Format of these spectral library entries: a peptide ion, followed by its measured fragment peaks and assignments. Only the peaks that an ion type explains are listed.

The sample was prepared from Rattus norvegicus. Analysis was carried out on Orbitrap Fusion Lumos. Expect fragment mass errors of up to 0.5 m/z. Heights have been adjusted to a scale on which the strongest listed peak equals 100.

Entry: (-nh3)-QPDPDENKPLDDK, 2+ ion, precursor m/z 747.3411
129.03 : 42.3 <y(1)-18>
147.14 : 31.4 <y(1)>
181.09 : 22.3 <a(2)>
209.10 : 28.2 <b(2)>
245.10 : 10.0 <y(2)-17>
262.09 : 81.6 <y(2)>
324.06 : 16.3 <b(3)>
377.12 : 28.7 <y(3)>
393.10 : 9.6 <a(4)>
490.18 : 18.2 <y(4)>
536.16 : 20.0 <b(5)>
569.21 : 22.1 <y(5)-18>
570.06 : 11.0 <y(5)-18+i>
585.82 : 61.0 <y(10)^2>
587.17 : 100.0 <y(5)>
588.27 : 24.8 <y(5)+i>
697.30 : 12.0 <y(6)-18>
715.31 : 16.6 <y(6)>
812.37 : 9.6 <y(7)-17>
829.34 : 21.8 <y(7)>
958.40 : 13.2 <y(8)>
959.42 : 10.3 <y(8)+i>
1055.48 : 8.6 <y(9)-18>
1073.56 : 8.5 <y(9)>
Match confidence: 99%

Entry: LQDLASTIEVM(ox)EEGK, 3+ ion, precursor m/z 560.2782
129.06 : 67.0 <y(1)-18>
147.08 : 32.6 <y(1)>
204.10 : 49.9 <y(2)>
242.10 : 41.0 <b(2)>
333.17 : 59.8 <y(3)>
357.15 : 100.0 <b(3)>
470.20 : 43.1 <b(4)>
541.18 : 33.1 <b(5)>
609.12 : 88.6 <y(5) or b(11)^2>
708.24 : 62.1 <y(6)>
837.24 : 41.2 <y(7)>
Match confidence: 99%

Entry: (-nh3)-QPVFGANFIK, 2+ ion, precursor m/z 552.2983
129.09 : 18.2 <y(1)-18>
130.07 : 19.8 <y(1)-17>
147.09 : 38.6 <y(1)>
181.08 : 38.8 <a(2)>
209.11 : 46.7 <b(2)>
260.13 : 21.6 <y(2)>
280.07 : 30.3 <a(3)>
390.15 : 42.8 <y(3)-17>
391.13 : 13.8 <y(3)-17+i>
399.13 : 7.8 <y(7)^2>
407.30 : 18.7 <y(3)>
455.29 : 9.1 <b(4)>
503.23 : 7.9 <y(4)-18>
512.30 : 13.4 <b(5)>
521.17 : 23.5 <y(4)>
592.22 : 22.3 <y(5)>
649.31 : 100.0 <y(6)>
650.27 : 35.0 <y(6)+i>
796.38 : 56.4 <y(7)>
797.43 : 16.9 <y(7)+i>
895.41 : 12.5 <y(8)>
Match confidence: 99%